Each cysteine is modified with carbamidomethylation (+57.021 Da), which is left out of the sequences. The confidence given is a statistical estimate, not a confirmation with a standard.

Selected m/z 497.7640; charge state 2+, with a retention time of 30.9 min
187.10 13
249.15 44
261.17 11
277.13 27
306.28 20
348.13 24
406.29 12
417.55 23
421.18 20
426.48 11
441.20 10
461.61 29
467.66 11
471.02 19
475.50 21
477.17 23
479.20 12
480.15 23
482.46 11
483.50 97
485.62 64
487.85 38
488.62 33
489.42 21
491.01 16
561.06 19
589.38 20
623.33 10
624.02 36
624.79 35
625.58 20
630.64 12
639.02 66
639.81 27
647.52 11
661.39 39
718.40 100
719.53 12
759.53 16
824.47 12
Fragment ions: 261.17: y2 +NK, 647.52: y5 +EEK, 718.40: y6 +A, 441.20: y7^2 +Y, 277.13: b2 +IY, 348.13: b3 +A, 477.17: b4 +E, 249.15: a2, 719.53: y6+i
Possible identities:
1. IYAEEKNK: 90%
2. YLAENKEK: 5%
Different peptides fit this precursor.
Share of listed intensity explained: 25%
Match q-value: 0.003
Protein's organism: Mus musculus

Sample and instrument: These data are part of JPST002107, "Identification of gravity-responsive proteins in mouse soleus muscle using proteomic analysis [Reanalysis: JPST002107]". The sample was prepared from Mus musculus. Sample conditions: strain: C57BL/6J; material: soleus muscle; treatment: hypergravity. The proteins underwent trypsin digestion. MS instrument: LTQ Orbitrap Elite. The fragment scans are low resolution (about ±0.5 m/z).